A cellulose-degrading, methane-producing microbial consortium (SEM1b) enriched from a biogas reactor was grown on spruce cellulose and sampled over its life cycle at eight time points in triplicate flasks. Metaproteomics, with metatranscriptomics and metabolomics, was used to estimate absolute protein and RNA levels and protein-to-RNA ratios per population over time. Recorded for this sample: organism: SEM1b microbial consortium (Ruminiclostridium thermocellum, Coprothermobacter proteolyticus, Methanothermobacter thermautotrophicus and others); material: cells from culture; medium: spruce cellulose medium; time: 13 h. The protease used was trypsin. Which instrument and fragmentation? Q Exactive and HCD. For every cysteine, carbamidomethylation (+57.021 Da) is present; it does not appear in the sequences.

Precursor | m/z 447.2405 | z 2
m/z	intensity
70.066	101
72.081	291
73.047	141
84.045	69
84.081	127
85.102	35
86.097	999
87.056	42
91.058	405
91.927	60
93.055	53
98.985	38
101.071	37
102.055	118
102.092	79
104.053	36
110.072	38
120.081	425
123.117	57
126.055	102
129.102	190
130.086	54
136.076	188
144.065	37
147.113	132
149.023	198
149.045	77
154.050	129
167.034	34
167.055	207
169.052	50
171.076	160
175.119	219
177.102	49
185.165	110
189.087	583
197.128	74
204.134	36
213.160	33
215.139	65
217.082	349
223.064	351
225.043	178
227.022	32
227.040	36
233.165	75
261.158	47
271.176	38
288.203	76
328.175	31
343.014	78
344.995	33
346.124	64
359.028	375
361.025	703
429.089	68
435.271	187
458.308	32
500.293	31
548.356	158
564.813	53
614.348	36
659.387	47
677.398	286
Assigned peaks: imm E-H2O (84.045), imm L/I (86.097), imm E (102.055), imm F (120.081), y1 (175.119), a2 (189.087), b2 (217.082), y2-NH3 (271.176), y2 (288.203), b3 (346.124), y3 (435.271), y4 (548.356), y5-H2O (659.387), y5 (677.398)
Call: SEEIFLR, probability 98%
Modifications: none | Molecular formula: C40H64N10O13 | Theoretical neutral mass: 892.4654 Da | Precursor error: +1.1 ppm | Explained intensity: 39% | Backbone bonds with an ion: 5 of 6 | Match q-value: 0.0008 | Protein: Nucleotidyltransferase domain-containing protein (Cthe_1042, A3DE95) | Protein's organism: Acetivibrio thermocellus | Precursor neutral mass: 892.466 Da | Order taken from the database: S1-E2